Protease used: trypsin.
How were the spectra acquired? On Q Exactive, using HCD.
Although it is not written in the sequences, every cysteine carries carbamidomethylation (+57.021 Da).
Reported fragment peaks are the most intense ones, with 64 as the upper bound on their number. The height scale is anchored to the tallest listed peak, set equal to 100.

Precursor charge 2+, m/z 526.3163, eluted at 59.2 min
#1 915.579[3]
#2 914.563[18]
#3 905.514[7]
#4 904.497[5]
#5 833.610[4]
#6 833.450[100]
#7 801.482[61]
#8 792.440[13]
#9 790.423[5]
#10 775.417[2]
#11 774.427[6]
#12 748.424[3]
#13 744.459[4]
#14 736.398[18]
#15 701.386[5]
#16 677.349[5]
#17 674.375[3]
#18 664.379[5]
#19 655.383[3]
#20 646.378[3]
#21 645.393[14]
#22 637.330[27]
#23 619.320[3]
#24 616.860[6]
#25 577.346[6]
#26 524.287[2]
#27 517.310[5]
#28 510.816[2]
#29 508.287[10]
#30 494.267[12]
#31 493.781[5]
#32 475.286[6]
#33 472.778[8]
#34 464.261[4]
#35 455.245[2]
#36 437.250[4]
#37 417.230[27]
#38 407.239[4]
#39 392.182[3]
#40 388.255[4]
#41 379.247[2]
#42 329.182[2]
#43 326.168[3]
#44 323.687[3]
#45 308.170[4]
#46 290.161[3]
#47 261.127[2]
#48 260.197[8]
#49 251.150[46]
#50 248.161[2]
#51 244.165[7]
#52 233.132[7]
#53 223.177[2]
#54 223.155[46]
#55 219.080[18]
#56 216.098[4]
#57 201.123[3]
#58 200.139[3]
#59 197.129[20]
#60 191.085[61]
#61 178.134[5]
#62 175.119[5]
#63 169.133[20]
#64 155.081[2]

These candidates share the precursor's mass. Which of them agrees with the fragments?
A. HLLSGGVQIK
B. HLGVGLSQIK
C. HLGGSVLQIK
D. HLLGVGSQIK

Option B. Matching the b and y ions to the spectrum gives 9 for A, 15 for B, 10 for C and 10 for D.

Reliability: 0.99
Peak assignments: y2 = 260.197, y3 = 388.255, y4 = 475.286, y6 = 645.393, y7 = 744.459, y8 = 801.482, y9 = 914.563, b2 = 251.150, b3 = 308.170, b4 = 407.239, b5 = 464.261, b6 = 577.346, b7 = 664.379, b8 = 792.440, b9 = 905.514, b3-H2O = 290.161, b7-H2O++ = 323.687, b8-H2O = 774.427, b8-NH3 = 775.417, a2 = 223.155, a4 = 379.247, precursor-H2O++ = 517.310, internal-LSQ = 329.182
Another precursor seems to contribute: M(ox)APVEAYVR, 2+, precursor 526.27. Ions: y1 = 175.119, b2 = 219.080, y3 = 437.250, y4 = 508.287, y5 = 637.330, y6 = 736.398, y7 = 833.450